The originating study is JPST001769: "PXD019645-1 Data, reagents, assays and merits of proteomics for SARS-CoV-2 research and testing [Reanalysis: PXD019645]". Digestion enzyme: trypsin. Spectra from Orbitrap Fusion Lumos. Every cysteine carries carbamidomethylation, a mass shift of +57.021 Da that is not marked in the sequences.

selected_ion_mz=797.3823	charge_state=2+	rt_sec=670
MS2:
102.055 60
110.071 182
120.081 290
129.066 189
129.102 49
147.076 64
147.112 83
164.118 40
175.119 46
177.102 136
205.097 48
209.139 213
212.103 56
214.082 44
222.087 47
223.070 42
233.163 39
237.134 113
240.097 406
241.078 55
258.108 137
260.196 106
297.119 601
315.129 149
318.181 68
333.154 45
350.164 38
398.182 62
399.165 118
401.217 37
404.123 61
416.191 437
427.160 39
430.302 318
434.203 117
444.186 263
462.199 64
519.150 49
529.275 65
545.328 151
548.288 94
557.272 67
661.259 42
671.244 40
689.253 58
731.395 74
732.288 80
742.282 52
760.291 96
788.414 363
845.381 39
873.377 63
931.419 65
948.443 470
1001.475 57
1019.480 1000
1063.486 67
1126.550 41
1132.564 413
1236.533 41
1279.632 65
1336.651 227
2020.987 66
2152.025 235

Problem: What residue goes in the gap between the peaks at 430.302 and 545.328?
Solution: Delta = 115.026; match: aspartate (D) (residue mass 115.027).

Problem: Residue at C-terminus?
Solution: Lysine, K.

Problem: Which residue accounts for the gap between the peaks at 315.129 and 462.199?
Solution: The distance between the peaks is 147.070, which fits the residue mass of phenylalanine (F), 147.068.

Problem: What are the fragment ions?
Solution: {"a1": 102.055, "imm. F": 120.081, "y1-18": 129.102, "y1": 147.112, "int(GF-28)": 177.102, "int(GF)": 205.097, "b2-18": 240.097, "b2-17": 241.078, "b2": 258.108, "y2": 260.196, "b3-18": 297.119, "b3": 315.129, "int(GFI)": 318.181, "int(QGF)": 333.154, "int(CGGE)": 404.123, "y4": 430.302, "a4": 434.203, "b4-18": 444.186, "b4": 462.199, "y5": 545.328, "b5-18": 557.272, "y7": 731.395, "y8": 788.414, "y9-17": 931.419, "y9": 948.443, "y10-18": 1001.475, "y10": 1019.480, "y11": 1132.564, "y12": 1279.632, "y13": 1336.651}

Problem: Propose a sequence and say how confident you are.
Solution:
* EQGFIACGGEDGLLK | 99%

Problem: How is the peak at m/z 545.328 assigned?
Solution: The ion y5 gives the peak at m/z 545.328; it corresponds to the last 5 residues (DGLLK), charge 1+.

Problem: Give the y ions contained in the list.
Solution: y1, y2, y4, y5, y7, y8, y9, y10, y11, y12 and y13.

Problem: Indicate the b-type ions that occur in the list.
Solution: b2, b3 and b4.